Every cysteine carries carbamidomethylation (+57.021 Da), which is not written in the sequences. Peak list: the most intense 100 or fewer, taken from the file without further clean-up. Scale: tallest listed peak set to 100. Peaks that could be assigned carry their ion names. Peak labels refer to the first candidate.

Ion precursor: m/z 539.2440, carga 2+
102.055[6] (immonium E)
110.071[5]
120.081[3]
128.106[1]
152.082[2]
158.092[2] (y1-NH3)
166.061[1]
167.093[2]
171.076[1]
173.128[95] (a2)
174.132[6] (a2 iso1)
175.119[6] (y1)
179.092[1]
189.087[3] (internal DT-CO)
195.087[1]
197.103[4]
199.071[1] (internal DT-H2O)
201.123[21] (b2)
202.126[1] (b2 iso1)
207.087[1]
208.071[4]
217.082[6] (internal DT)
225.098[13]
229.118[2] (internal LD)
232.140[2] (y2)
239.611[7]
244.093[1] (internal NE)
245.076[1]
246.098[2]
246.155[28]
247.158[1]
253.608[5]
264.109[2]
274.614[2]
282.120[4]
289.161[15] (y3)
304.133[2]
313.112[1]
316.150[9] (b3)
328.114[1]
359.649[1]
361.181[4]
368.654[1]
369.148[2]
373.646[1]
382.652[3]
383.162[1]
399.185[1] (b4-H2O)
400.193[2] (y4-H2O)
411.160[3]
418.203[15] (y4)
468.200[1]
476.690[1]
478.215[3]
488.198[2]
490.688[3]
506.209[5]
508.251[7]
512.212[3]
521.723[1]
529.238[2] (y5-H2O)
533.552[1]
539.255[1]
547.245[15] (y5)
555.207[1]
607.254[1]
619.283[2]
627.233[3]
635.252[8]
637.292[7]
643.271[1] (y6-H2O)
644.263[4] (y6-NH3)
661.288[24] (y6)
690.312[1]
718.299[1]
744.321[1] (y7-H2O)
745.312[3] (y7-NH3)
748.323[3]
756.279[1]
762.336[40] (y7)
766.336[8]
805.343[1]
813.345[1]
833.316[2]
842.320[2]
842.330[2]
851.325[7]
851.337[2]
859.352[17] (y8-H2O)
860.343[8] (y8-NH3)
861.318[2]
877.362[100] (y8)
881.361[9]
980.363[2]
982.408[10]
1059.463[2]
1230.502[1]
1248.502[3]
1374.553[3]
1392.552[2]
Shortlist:
1) SLDTNEEGGR (confidence 99%)
Modifications: none
Share of listed intensity explained: 64%
Cleavages seen: 8 of 9
Order not shown by the fragments: S1-L2

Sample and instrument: The protease used was trypsin. Mass spectrometer used: Orbitrap Fusion Lumos.